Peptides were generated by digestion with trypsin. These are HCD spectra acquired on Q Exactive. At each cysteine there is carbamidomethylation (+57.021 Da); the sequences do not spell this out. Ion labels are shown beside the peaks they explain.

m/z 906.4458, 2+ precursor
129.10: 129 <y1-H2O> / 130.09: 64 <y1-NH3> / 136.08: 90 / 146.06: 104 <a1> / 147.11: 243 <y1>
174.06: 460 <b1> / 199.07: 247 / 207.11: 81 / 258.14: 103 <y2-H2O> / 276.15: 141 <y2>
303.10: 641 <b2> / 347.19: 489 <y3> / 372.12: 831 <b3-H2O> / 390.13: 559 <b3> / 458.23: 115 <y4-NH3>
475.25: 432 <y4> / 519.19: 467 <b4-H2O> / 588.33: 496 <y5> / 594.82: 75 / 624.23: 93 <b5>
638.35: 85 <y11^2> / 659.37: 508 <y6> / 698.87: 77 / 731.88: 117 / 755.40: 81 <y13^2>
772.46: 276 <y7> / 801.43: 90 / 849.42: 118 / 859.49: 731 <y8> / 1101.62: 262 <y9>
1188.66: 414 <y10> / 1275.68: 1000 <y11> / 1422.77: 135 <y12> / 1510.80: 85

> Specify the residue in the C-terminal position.
K (lysine).

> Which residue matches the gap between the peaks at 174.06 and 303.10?
The interval measures 129.04 and matches glutamate (E), residue mass 129.04.

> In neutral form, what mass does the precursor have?
1810.877 Da = 2 × (m/z − 1.00728).

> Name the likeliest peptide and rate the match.
[Acetyl]-MESFSSK[GG]SLALQAEK
Estimated confidence: 0.99

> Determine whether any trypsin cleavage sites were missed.
No site was missed.

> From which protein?
Tumor necrosis factor alpha-induced protein 8-like protein 2 (Tnfaip8l2, Q9D8Y7), residues 1 to 15.

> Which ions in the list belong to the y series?
y1, y2, y3, y4, y5, y6, y7, y8, y9, y10, y11, y12 and y13.

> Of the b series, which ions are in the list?
b1, b2, b3 and b5.